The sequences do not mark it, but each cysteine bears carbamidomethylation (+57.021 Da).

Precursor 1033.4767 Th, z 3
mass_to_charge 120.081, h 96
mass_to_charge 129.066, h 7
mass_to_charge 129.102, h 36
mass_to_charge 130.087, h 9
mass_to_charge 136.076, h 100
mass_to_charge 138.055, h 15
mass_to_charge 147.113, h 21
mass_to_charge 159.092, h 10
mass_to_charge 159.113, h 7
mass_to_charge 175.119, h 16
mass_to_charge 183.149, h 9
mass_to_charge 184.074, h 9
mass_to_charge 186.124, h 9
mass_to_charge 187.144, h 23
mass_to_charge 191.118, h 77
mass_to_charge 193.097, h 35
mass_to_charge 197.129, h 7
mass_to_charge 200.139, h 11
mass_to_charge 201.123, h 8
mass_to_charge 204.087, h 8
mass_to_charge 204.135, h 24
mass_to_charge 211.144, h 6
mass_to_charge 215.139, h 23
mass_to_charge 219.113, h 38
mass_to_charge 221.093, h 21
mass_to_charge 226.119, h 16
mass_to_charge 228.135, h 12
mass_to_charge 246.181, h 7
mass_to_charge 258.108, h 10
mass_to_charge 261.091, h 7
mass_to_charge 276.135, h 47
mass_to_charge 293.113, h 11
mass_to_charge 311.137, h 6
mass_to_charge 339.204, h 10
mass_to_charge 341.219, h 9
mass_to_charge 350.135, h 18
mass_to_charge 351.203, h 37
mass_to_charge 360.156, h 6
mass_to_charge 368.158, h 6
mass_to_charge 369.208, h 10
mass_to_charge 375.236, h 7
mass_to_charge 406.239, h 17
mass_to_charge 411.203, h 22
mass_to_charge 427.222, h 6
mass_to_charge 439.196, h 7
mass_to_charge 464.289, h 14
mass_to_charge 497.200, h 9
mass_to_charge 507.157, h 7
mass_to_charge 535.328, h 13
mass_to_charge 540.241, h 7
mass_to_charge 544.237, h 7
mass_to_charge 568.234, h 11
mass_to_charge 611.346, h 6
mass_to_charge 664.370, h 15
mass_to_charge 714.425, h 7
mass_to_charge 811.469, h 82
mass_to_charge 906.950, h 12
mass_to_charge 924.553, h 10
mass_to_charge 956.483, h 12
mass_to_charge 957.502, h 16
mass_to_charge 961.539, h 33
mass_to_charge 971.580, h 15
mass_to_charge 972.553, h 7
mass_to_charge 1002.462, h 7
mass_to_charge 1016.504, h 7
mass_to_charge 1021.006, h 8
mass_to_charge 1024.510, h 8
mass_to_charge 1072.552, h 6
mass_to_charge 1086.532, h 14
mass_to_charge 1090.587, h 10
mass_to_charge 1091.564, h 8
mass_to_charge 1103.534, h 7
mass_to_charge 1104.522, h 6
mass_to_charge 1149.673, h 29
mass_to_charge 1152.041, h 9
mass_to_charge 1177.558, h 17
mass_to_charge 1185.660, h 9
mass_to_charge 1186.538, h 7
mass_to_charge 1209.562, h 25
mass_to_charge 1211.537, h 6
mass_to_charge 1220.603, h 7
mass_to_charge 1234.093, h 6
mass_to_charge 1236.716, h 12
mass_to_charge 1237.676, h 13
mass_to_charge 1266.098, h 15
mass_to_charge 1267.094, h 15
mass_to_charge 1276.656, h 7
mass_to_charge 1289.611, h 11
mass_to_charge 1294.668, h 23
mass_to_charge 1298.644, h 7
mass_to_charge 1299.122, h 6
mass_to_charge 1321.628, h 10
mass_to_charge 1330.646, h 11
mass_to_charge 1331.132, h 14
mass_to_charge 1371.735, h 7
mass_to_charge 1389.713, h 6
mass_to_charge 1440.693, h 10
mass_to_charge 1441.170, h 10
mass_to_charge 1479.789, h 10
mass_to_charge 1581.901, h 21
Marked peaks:
* 147.113 = y1 +K
* 204.135 = y2 +G
* 351.203 = y3 +F
* 464.289 = y4 +L
* 535.328 = y5 +A
* 664.370 = y6 +E
* 961.539 = y9 +PTV
* 1090.587 = y10 +E
* 1294.668 = y12 +GF
* 1479.789 = y14 +GK
* 906.950 = y17^2+ +GM(ox)E
* 956.483 = y18^2+ +V
* 1021.006 = y19^2+ +E
* 1086.532 = y20^2+ +M
* 1152.041 = y21^2+ +M
* 1209.562 = y22^2+ +D
* 1266.098 = y23^2+ +I
* 219.113 = b2 +AF
* 276.135 = b3 +G
* 439.196 = b4 +Y
* 568.234 = b5 +E
* 129.102 = y1-H2O
* 130.087 = y1-NH3
* 186.124 = y2-H2O
* 1276.656 = y12-H2O
* 1177.558 = y22-CH4SO^2+
* 1321.628 = y24-H2O^2+
* 191.118 = a2
* 411.203 = a4
* 193.097 = internal-GY-CO
* 201.123 = internal-TV
* 221.093 = internal-GY
* 261.091 = internal-ME
* 293.113 = internal-YE
* 350.135 = internal-GYE
* 427.222 = internal-EPTV
* 507.157 = internal-DMME
* 611.346 = internal-PTVEAL
* 120.081 = imm. F
* 136.076 = imm. Y
Peptide matches:
- AFGYEIDMMEVGM(ox)EGKGFEPTVEALFGK (confidence 0.99)
Mods: oxidation on M13
Chemical formula: C139H208N30O44S3
Monoisotopic mass: 3097.4123 Da
Precursor error: -1.3 ppm
Share of listed intensity explained: 57%
Cleavages seen: 20 of 27
Stretches of unproven order: A1-F2, G12-E14, G15-K16, G17-F18, P20-V22

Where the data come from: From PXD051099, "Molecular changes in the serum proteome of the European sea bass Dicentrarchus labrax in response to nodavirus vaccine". This sample is of Dicentrarchus labrax origin. Recorded for this sample: material: blood serum. The digest was prepared with trypsin. Recorded on Orbitrap Exploris 480.